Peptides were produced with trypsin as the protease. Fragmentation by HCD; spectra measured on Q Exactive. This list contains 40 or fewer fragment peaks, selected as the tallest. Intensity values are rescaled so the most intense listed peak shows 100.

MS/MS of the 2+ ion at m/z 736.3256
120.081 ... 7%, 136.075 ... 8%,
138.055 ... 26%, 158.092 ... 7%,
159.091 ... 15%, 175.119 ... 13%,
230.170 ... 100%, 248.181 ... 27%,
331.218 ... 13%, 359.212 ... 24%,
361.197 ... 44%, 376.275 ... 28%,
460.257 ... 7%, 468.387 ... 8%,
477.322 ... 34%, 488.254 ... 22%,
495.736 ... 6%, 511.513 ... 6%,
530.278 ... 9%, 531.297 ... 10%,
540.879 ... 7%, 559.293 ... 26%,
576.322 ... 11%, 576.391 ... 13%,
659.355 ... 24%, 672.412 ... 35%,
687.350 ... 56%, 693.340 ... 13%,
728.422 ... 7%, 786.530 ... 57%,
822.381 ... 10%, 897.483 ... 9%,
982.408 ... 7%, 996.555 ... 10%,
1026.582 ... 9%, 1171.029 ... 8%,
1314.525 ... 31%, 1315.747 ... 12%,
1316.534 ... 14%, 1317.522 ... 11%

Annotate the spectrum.
ion	m/z
y1 +R	175.119
y2 +W	361.197
b1 +[+229.1629]-E	359.212
b3 +NG	530.278
b4 +Y	693.340
b5 +E	822.381
b6 +C[+57.0215]	982.408
y1-NH3	158.092
a1	331.218
Imm-Y	136.075
Imm-W	159.091
whole tag	230.170

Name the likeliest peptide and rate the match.
[+229.1629]-ENGYEC[+57.0215]EWR (high, 99%)
Apparently also in the isolation window: [+229.1629]-EEAQPIVTK[+229.1629], 2+, precursor 736.94. Ions: y1 376.275, y2 477.322, b2 488.254, b3 559.293, y3 576.391, b4 687.350, y5 786.530, b6 897.483, b7 996.555